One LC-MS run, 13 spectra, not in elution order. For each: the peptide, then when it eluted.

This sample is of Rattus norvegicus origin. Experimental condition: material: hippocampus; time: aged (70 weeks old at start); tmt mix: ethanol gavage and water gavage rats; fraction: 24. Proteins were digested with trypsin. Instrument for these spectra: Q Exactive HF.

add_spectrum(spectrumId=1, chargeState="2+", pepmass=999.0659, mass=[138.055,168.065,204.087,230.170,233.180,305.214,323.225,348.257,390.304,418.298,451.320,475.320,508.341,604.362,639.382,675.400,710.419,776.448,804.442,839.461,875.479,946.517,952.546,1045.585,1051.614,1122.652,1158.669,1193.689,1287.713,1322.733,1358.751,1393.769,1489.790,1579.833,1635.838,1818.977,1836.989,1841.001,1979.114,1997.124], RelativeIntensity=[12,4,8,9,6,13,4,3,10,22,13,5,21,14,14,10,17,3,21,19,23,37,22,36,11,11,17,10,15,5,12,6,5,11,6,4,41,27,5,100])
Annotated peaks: y1 at 451.320; y2 at 508.341; y3 at 639.382; y4 at 710.419; y5 at 839.461; y6 at 952.546; y7 at 1051.614; y8 at 1122.652; y9 at 1193.689; y10 at 1322.733; y11 at 1393.769; y13 at 1579.833; b1 at 418.298; b2 at 475.320; b3 at 604.362; b4 at 675.400; b5 at 804.442; b6 at 875.479; b7 at 946.517; b8 at 1045.585; b9 at 1158.669; b10 at 1287.713; b11 at 1358.751; b12 at 1489.790; a1 at 390.304; a5 at 776.448; precursor at 1997.124; intact tag at 305.214
Peptide call: [TMTpro]-IGEAEAAVIEAMGK[TMTpro] (0.99)
tR = 92.7 min

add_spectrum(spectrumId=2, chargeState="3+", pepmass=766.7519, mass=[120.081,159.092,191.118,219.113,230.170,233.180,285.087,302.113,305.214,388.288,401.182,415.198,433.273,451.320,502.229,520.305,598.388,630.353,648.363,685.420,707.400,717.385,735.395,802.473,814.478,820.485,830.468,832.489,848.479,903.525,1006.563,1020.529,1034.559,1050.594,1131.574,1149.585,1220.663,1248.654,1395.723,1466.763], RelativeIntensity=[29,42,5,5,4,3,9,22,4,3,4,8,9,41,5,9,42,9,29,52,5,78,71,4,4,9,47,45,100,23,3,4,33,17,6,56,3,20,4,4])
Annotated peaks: y1 at 451.320; y2 at 598.388; y3 at 685.420; y4 at 832.489; y5 at 903.525; y6 at 1050.594; b2 at 433.273; b3 at 520.305; b4 at 648.363; b5 at 735.395; b6 at 848.479; b7 at 1034.559; b8 at 1149.585; b9 at 1248.654; b10 at 1395.723; b11 at 1466.763; y4-18 at 814.478; b4-18 at 630.353; b5-18 at 717.385; b6-18 at 830.468; b8-18 at 1131.574; a5 at 707.400; a6 at 820.485; a7 at 1006.563; a9 at 1220.663; internal FA-28 at 191.118; internal FA at 219.113; internal WD at 302.113; internal WDV at 401.182; internal LWD at 415.198; internal SLWD at 502.229; immonium F at 120.081; immonium W at 159.092; intact tag at 305.214
Peptide call: [TMTpro]-GASQSLWDVFAFSFK[TMTpro] (0.99)
tR = 103.7 min

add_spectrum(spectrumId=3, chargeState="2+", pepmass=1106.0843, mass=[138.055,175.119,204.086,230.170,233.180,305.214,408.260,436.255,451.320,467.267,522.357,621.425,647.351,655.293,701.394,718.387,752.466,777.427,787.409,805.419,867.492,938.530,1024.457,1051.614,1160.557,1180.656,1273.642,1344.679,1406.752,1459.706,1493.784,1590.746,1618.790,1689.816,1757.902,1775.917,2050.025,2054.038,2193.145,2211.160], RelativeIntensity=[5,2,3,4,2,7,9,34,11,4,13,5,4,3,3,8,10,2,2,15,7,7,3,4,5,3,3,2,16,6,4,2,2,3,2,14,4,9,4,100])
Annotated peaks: y1 at 451.320; y2 at 522.357; y3 at 621.425; y4 at 752.466; y5 at 867.492; y6 at 938.530; y7 at 1051.614; y8 at 1180.656; y10 at 1406.752; y11 at 1493.784; y14 at 1775.917; b1 at 436.255; b3 at 647.351; b4 at 718.387; b5 at 805.419; b8 at 1160.557; b9 at 1273.642; b10 at 1344.679; b11 at 1459.706; b12 at 1590.746; b13 at 1689.816; y14-18 at 1757.902; b5-18 at 787.409; a1 at 408.260; a5 at 777.427; precursor at 2211.160; internal PEELAD at 655.293; intact tag at 305.214
Peptide call: [TMTpro]-MPNASPEELADMVAK[TMTpro] (0.99)
tR = 84.3 min

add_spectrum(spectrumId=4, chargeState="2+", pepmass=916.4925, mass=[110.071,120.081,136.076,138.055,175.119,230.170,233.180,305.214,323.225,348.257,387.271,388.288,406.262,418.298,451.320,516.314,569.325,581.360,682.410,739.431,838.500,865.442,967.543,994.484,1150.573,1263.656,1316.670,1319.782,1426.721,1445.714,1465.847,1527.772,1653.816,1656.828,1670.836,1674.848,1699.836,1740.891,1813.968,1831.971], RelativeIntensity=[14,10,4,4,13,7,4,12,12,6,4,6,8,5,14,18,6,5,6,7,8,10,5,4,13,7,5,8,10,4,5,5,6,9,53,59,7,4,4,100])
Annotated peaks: y1 at 175.119; y3 at 387.271; y4 at 516.314; y7 at 865.442; y8 at 994.484; y10 at 1150.573; y11 at 1263.656; y12 at 1426.721; b1 at 406.262; b2 at 569.325; b3 at 682.410; b4 at 739.431; b5 at 838.500; b6 at 967.543; b9 at 1316.670; b10 at 1445.714; precursor at 1831.971; immonium F at 120.081; immonium Y at 136.076; intact tag at 305.214
Peptide call: [TMTpro]-TYLGVESFDEVLR (0.99)
tR = 87.2 min

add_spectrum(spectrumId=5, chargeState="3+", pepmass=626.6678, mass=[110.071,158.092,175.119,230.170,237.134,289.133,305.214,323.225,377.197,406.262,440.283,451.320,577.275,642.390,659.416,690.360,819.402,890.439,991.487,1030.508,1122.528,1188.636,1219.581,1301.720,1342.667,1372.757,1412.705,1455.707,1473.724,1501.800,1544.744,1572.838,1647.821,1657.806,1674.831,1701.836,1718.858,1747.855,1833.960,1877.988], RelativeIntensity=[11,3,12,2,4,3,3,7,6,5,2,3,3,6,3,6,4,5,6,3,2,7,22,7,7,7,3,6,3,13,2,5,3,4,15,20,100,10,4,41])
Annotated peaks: y1 at 175.119; y3 at 377.197; y5 at 577.275; y6 at 690.360; y7 at 819.402; y8 at 890.439; y9 at 991.487; y10 at 1122.528; y11 at 1219.581; b1 at 406.262; b3 at 659.416; b8 at 1188.636; b9 at 1301.720; b10 at 1372.757; b11 at 1501.800; b12 at 1572.838; y1-17 at 158.092; y2-17 at 289.133; y13-17 at 1455.707; b3-17 at 642.390; precursor at 1877.988; intact tag at 305.214
Peptide call: [TMTpro]-TPRPMTAELAEAMR (0.99)
tR = 52.7 min

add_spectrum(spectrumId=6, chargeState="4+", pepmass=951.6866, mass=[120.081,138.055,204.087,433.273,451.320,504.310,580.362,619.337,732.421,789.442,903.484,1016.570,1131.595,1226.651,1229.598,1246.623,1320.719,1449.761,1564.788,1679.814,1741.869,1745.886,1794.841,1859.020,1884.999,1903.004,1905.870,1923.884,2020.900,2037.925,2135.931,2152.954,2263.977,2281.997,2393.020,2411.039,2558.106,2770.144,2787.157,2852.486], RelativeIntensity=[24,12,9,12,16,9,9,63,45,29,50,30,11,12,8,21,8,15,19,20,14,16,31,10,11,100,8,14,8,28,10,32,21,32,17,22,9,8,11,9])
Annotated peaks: y1 at 451.320; y2 at 580.362; y8 at 1320.719; y9 at 1449.761; y10 at 1564.788; y11 at 1679.814; y12 at 1794.841; y13 at 1923.884; y14 at 2037.925; y15 at 2152.954; y16 at 2281.997; y17 at 2411.039; y18 at 2558.106; b1 at 433.273; b2 at 504.310; b3 at 619.337; b4 at 732.421; b5 at 789.442; b6 at 903.484; b7 at 1016.570; b8 at 1131.595; b9 at 1246.623; y13-18 at 1905.870; y14-17 at 2020.900; y15-17 at 2135.931; y16-18 at 2263.977; y17-18 at 2393.020; y20-18 at 2770.144; b9-17 at 1229.598; immonium F at 120.081
Peptide call: [TMTpro]-QADIGNLDDFEEDNEDDDENRVNQEEK[TMTpro] (0.99)
tR = 62.3 min

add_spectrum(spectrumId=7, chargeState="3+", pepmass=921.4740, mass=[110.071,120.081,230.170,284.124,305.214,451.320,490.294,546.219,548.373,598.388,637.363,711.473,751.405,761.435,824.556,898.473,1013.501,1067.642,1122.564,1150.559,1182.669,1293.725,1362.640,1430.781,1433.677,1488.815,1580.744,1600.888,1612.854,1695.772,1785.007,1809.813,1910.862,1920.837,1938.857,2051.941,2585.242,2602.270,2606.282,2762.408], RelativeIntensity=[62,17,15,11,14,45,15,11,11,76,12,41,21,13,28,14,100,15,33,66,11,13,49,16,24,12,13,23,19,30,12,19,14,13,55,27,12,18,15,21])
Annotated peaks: y1 at 451.320; y2 at 598.388; y3 at 711.473; y4 at 824.556; y6 at 1067.642; y7 at 1182.669; y11 at 1612.854; b2 at 490.294; b3 at 637.363; b4 at 751.405; b5 at 898.473; b6 at 1013.501; b7 at 1150.559; b9 at 1362.640; b10 at 1433.677; b11 at 1580.744; b12 at 1695.772; b13 at 1809.813; b14 at 1938.857; b15 at 2051.941; b14-18 at 1920.837; a7 at 1122.564; a14 at 1910.862; precursor at 2762.408; internal PDA at 284.124; internal PDAFD at 546.219; immonium H at 110.071; immonium F at 120.081; intact tag at 305.214
Peptide call: [TMTpro]-GQFNFDHPDAFDNELIFK[TMTpro] (0.99)
tR = 86.0 min

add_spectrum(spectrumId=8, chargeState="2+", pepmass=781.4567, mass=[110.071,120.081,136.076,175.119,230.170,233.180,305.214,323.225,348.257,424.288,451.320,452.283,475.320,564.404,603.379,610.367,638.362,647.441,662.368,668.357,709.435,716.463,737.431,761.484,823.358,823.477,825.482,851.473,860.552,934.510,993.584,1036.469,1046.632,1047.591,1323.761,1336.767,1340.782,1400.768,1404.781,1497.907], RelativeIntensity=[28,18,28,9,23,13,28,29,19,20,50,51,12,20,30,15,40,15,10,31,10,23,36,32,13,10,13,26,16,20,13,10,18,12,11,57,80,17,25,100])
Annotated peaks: y1 at 451.320; y2 at 564.404; y4 at 825.482; b1 at 452.283; b2 at 638.362; b3 at 737.431; b4 at 851.473; y3-64 at 647.441; y4-64 at 761.484; y5-64 at 860.552; y6-64 at 1046.632; b5-64 at 934.510; b6-64 at 1047.591; a1 at 424.288; a2 at 610.367; a3 at 709.435; a4 at 823.477; immonium F at 120.081; intact tag at 305.214
Peptide call: [TMTpro]-FWVNM[Oxidation]IK[TMTpro] (0.99)
Likely co-fragmented peptide: [TMTpro]-AVQLYQQTANVFENEER, charge 3, m/z 781.73; its peaks: y1 at 175.119; b2 at 475.320; b3 at 603.379; b4 at 716.463; y6 at 823.358; y8 at 1036.469
tR = 76.2 min

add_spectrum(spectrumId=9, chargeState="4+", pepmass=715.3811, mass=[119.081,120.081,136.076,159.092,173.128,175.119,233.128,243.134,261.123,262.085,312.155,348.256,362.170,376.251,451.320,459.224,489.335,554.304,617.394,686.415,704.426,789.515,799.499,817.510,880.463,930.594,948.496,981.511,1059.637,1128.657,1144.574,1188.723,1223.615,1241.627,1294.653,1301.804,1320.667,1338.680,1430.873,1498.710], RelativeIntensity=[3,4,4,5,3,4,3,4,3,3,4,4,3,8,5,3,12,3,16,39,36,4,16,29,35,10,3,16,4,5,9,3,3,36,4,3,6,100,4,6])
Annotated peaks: y1 at 175.119; y4 at 554.304; y7 at 880.463; y8 at 981.511; y9 at 1144.574; y10 at 1241.627; y11 at 1338.680; y12 at 1498.710; b1 at 376.251; b2 at 489.335; b3 at 617.394; b4 at 704.426; b5 at 817.510; b6 at 930.594; b7 at 1059.637; y10-18 at 1223.615; y11-18 at 1320.667; b4-18 at 686.415; b5-18 at 799.499; b8-18 at 1128.657; a1 at 348.256; a5 at 789.515; internal PY-28 at 233.128; internal LE at 243.134; internal PY at 261.123; internal TC[Carbamidomethyl] at 262.085; internal PYT at 362.170; internal PPYT at 459.224; immonium Y at 136.076
Peptide call: [TMTpro]-ALQSLLESLTC[Carbamidomethyl]PPYTPTQHLER (0.99)
tR = 95.3 min

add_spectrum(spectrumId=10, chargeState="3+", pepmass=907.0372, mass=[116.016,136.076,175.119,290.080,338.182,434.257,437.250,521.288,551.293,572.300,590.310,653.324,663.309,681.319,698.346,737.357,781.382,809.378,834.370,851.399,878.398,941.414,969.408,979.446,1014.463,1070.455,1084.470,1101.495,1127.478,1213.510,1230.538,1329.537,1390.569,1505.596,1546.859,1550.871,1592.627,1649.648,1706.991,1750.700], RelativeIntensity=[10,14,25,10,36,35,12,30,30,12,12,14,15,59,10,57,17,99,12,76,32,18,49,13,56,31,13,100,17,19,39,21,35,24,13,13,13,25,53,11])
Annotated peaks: y1 at 175.119; y2 at 338.182; y3 at 437.250; y4 at 551.293; y6 at 737.357; y7 at 851.399; y8 at 1014.463; y9 at 1101.495; y10 at 1230.538; y11 at 1390.569; y12 at 1505.596; y13 at 1592.627; y14 at 1649.648; y15 at 1750.700; b1 at 434.257; b2 at 521.288; b3 at 681.319; b4 at 809.378; b5 at 969.408; b6 at 1070.455; b7 at 1127.478; b9 at 1329.537; y7-17 at 834.370; y9-17 at 1084.470; y10-17 at 1213.510; b3-18 at 663.309; a3 at 653.324; a4 at 781.382; a5 at 941.414; internal C[Carbamidomethyl]E at 290.080; immonium Y at 136.076
Peptide call: [TMTpro]-ESC[Carbamidomethyl]QC[Carbamidomethyl]TGSDC[Carbamidomethyl]ESYNGENVYR (0.99)
tR = 35.2 min

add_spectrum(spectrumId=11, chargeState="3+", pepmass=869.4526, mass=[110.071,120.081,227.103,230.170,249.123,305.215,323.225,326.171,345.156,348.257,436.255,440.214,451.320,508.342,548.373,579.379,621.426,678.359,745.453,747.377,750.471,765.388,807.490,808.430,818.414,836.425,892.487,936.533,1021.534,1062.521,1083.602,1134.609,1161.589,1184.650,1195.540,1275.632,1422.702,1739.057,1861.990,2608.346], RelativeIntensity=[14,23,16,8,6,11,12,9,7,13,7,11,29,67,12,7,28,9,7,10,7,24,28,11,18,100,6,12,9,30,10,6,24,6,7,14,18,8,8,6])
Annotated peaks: y1 at 451.320; y2 at 508.342; y3 at 621.426; y4 at 750.471; y5 at 807.490; y6 at 936.533; y7 at 1083.602; y8 at 1184.650; b1 at 436.255; b4 at 678.359; b5 at 765.388; b6 at 836.425; b8 at 1062.521; b9 at 1161.589; b10 at 1275.632; b11 at 1422.702; b5-18 at 747.377; b6-18 at 818.414; a6 at 808.430; internal PE at 227.103; internal FT at 249.123; internal PEV at 326.171; internal PEVN at 440.214; immonium F at 120.081; intact tag at 305.215
Peptide call: [TMTpro]-MGQGSAPEVNFTFEGEIGK[TMTpro] (0.99)
tR = 83.0 min

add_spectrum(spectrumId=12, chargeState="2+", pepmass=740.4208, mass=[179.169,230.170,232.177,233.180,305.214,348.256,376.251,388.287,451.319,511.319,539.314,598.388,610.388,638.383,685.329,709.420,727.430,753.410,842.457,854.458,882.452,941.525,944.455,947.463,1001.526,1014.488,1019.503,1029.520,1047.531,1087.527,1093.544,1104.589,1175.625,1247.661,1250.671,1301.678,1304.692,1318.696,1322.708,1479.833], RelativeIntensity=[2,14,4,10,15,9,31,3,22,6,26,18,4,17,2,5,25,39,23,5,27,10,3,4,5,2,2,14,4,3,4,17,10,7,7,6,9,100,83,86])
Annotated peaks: y1 at 451.319; y2 at 598.388; y3 at 727.430; y4 at 842.457; y5 at 941.525; y6 at 1104.589; b1 at 376.251; b2 at 539.314; b3 at 638.383; b4 at 753.410; b5 at 882.452; b6 at 1029.520; y3-18 at 709.420; a1 at 348.256; a2 at 511.319; a3 at 610.388; a5 at 854.458; a6 at 1001.526; precursor at 1479.833; intact tag at 305.214
Peptide call: [TMTpro]-AYVDEFK[TMTpro] (0.99)
tR = 59.7 min

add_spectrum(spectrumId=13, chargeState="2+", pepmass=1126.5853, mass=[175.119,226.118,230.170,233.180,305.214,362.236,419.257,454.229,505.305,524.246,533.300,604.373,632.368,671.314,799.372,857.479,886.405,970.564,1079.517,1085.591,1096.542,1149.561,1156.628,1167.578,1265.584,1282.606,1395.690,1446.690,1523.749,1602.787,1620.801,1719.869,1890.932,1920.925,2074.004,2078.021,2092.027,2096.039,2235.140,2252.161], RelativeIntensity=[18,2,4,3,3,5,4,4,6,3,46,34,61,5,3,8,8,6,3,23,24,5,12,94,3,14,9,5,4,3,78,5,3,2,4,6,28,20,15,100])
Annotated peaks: y1 at 175.119; y4 at 524.246; y5 at 671.314; y6 at 799.372; y7 at 886.405; y9 at 1096.542; y10 at 1167.578; y11 at 1282.606; y12 at 1395.690; y13 at 1523.749; y14 at 1620.801; y15 at 1719.869; y17 at 1890.932; b1 at 362.236; b2 at 419.257; b3 at 533.300; b4 at 632.368; b6 at 857.479; b7 at 970.564; b8 at 1085.591; b9 at 1156.628; y9-17 at 1079.517; y10-18 at 1149.561; y11-17 at 1265.584; y14-18 at 1602.787; a3 at 505.305; a4 at 604.373; precursor at 2252.161; internal PQ at 226.118; internal PQLD at 454.229; intact tag at 305.214
Peptide call: [TMTpro]-GGNVPQLDAPISQFYADR (0.99)
tR = 79.5 min